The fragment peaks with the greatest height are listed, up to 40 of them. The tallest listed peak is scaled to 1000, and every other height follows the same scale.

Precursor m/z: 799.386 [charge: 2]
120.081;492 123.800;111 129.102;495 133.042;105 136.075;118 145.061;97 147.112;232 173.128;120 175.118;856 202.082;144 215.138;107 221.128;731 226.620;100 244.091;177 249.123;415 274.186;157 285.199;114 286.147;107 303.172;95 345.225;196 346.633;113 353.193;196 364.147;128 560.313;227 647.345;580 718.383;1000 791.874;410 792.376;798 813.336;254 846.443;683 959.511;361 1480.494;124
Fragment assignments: 175.118 (y1 +R), 274.186 (y2 +V), 345.225 (y3 +A), 560.313 (y5 +TN), 647.345 (y6 +S), 718.383 (y7 +A), 846.443 (y8 +Q), 959.511 (y9 +L), 249.123 (b2 +TF), 364.147 (b3 +D), 221.128 (a2), 244.091 (internal DQ), 120.081 (imm. F)
Best candidate: TFDQM[+15.9949]LQASTNAVR, very strong, 99%
Mods: oxidation on M5
Backbone bonds with an ion: 10 of 13
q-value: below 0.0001
Precursor neutral mass: 1596.757 Da

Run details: organism=Trichoplax sp. H2. The sample: material: whole animals. The protease here was trypsin. Data were collected with HCD fragmentation on Q Exactive.